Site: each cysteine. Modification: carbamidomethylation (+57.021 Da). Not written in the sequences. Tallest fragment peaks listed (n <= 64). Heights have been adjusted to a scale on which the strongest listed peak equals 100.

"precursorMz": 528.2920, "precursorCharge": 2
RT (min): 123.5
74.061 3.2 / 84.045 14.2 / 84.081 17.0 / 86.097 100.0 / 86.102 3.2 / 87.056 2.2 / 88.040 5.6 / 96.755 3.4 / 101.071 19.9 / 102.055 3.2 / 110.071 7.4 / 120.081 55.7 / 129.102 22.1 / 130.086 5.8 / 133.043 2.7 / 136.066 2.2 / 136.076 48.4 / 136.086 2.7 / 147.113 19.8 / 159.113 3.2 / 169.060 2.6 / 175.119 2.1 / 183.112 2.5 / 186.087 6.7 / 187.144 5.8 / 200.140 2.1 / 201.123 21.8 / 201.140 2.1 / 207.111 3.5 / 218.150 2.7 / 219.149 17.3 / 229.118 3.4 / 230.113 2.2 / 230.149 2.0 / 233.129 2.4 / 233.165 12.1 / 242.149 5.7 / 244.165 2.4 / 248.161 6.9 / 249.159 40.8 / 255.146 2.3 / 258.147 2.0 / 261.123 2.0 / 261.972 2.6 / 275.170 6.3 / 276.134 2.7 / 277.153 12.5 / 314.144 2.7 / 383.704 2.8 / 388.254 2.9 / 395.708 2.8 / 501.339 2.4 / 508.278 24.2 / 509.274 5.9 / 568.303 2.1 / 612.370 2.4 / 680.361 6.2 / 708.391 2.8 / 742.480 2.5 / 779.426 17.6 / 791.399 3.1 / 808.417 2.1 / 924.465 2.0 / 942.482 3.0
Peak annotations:
mz,ion
74.061,imm T
84.081,imm K-NH3
86.097,imm L/I
129.102,y1-H2O
130.086,y1-NH3
136.076,imm Y
147.113,y1
183.112,internal TV-H2O
201.123,internal TV
230.149,y2-H2O
233.129,internal PY-CO
248.161,y2
249.159,a2
261.123,internal PY
277.153,b2
508.278,y4
708.391,y6
779.426,y7
808.417,b7
924.465,y8-H2O
942.482,y8
Proposed peptides:
* IYATVPYTK, 99%
Modified residues: none
Formula: C51H78N10O14
Theoretical neutral mass: 1054.5699 Da
Precursor error: -0.4 ppm
Share of listed intensity explained: 59%
Cleavages seen: 6 of 8
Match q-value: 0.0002

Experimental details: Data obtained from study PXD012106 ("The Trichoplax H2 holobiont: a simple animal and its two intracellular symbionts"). This sample is of Trichoplax sp. H2 origin. Conditions of this sample: material: whole animals. Digestion of the proteins employed trypsin. Spectra were recorded on Q Exactive using HCD fragmentation.